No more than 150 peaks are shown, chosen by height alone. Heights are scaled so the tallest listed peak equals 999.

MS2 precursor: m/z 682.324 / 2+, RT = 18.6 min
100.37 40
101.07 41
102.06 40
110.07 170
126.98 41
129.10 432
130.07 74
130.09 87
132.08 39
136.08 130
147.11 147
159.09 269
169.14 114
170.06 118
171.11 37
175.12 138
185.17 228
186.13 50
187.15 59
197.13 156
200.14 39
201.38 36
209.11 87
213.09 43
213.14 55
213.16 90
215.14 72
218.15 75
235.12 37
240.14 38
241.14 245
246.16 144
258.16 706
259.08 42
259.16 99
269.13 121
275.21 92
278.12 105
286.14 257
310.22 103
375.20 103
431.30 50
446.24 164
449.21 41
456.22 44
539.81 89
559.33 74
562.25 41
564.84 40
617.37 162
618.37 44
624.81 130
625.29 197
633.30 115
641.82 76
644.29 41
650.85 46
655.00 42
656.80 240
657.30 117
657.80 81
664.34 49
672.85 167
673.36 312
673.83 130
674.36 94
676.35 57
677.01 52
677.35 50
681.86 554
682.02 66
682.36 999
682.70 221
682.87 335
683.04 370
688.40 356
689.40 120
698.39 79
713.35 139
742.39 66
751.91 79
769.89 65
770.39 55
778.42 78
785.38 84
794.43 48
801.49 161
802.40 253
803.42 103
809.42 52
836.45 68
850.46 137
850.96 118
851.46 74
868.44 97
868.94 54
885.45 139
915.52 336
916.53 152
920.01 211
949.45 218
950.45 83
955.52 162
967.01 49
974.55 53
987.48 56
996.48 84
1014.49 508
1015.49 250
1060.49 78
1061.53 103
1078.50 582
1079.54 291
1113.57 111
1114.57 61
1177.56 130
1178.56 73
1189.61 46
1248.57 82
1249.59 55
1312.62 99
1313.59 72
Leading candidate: WVEM[Oxidation]ENLAEAR
Confidence: 99%
Alternative assignments: none
Modified residues: oxidation on M4
Formula: C58H90N16O20S
Share of listed intensity explained: 27%
Cleavages seen: 10 of 10
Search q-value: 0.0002
Protein: Dihydropteroate synthase (DEACI_0549, A0A8S0Y1S9)
Residues: 8-18
Taxon: Acididesulfobacillus acetoxydans
Measured neutral mass: 1362.633 Da
Residues the ladder does not order: none
What each peak is: 258.16 [a2], 1078.50 [y9], 1014.49 [y9-64], 673.36 [y6], 159.09 [Imm-W], 802.40 [y7], 1015.49 [y9-64 13C], 949.45 [y8], 446.24 [y4], 246.16 [y2], 885.45 [y8-64], 175.12 [y1], 1177.56 [y10], 375.20 [y3], 259.16 [a2 13C], 674.36 [y6 13C], 785.38 [y7-17], 950.45 [y8 13C], 1060.49 [y9-18], 559.33 [y5], 1178.56 [y10 13C], 102.06 [Imm-E]
Apparently also in the isolation window: DGIYNLAGEGVKK, 2+, precursor 682.37. Ions: 147.11 [y1], 275.21 [y2], 286.14 [b3], 431.30 [y4], 449.21 [b4], 617.37 [y6], 688.40 [y7], 801.49 [y8]

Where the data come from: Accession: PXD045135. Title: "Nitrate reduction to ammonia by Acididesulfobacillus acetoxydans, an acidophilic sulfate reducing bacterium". Organism(s): Acididesulfobacillus acetoxydans. The sample: strain: DSM 29876; material: cells; medium: anoxic basal medium with glycerol and yeast extract; time: mid-exponential phase; treatment: sulfate as electron acceptor (20 mM sulfate). Digestion protease: trypsin. These are HCD spectra acquired on Orbitrap Exploris 480.